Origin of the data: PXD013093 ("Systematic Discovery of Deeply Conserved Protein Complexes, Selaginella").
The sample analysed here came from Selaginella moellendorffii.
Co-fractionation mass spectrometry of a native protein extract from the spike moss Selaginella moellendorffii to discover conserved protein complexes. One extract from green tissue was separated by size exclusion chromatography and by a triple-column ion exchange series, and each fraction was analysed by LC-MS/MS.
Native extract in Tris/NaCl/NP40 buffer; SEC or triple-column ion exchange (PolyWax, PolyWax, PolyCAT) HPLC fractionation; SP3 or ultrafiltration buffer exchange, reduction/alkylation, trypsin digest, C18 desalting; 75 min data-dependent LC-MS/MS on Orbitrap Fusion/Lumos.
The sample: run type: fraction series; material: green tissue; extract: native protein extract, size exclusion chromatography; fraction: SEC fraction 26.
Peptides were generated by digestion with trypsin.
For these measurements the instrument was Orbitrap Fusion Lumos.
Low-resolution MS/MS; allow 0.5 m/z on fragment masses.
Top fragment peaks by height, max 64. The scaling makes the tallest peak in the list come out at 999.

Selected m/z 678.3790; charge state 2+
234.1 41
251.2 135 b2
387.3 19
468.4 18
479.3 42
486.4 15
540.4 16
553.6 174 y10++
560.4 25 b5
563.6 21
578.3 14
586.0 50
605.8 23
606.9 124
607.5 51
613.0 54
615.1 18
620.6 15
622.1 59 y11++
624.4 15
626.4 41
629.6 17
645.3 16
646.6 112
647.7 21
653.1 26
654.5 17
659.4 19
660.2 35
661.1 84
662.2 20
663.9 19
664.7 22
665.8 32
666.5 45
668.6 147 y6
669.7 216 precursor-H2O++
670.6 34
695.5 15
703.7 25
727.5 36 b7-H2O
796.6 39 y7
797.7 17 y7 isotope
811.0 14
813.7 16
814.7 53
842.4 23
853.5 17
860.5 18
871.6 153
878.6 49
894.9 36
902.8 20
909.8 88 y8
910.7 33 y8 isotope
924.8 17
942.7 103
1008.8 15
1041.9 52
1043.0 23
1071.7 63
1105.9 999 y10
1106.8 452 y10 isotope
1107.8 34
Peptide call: IHPVLQGM[Oxidation]FGLK (99%)
Calculated monoisotopic mass: 1354.7431 Da
Precursor error: +0.2 ppm
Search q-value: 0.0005
Observed mass: 1354.743 Da
Order not fixed by the main ion series: P3-V4, G7-K12